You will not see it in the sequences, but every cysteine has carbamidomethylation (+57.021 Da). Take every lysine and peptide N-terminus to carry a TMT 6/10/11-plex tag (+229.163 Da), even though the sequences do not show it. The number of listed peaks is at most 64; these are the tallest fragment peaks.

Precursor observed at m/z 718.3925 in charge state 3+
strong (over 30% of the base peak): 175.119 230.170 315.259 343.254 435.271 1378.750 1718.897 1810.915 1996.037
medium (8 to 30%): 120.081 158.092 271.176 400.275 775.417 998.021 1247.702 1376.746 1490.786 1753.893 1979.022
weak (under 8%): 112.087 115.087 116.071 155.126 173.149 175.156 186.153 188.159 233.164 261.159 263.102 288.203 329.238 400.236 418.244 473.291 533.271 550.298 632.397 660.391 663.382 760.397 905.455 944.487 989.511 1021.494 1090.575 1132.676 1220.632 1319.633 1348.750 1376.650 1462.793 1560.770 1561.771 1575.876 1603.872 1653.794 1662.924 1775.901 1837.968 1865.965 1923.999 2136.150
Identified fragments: 175.119 [y1], 288.203 [y2], 435.271 [y3], 550.298 [y4], 663.382 [y5], 1021.494 [y8], 1378.750 [y9], 1753.893 [y12], 1810.915 [y13], 343.254 [b1], 400.275 [b2], 660.391 [b4], 775.417 [b5], 1132.676 [b6], 1247.702 [b7], 1376.746 [b8], 1490.786 [b9], 1603.872 [b10], 1718.897 [b11], 1865.965 [b12], 158.092 [y1-NH3], 271.176 [y2-NH3], 418.244 [y3-NH3], 533.271 [y4-NH3], 760.397 [y6-NH3], 315.259 [a1], 632.397 [a4], 1348.750 [a8], 1462.793 [a9], 1575.876 [a10], 1837.968 [a12], 233.164 [FL-CO internal], 261.159 [FL internal], 263.102 [DF internal], 473.291 [DK internal], 112.087 [imm(R-NH3)], 120.081 [imm(F)], 230.170 [cleaved tag]
Call: IGPYDKDENIDFLR
Probability: 99%
Modifications: only the fixed ones; Elemental formula: C92[13C]8H155N21[15N]2O29; Precursor error: -0.6 ppm; Intensity explained: 81%; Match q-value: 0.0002; Neutral mass: 2152.156 Da; Order not shown by the fragments: P3-Y4

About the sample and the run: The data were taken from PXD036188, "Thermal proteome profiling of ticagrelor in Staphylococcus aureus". Taxonomy: Staphylococcus aureus. Cells or lysate treated with ticagrelor doses, heated across a temperature range; soluble protein collected, processed by modified SP3, trypsin-digested, TMT-labelled, analysed by shotgun LC-MS/MS on a Q Exactive Orbitrap. Experimental condition: tmt mix: ticagrelor doses and temperatures (2D thermal proteome profiling). The protease used was trypsin. The mass spectrometer used for acquisition was Q Exactive.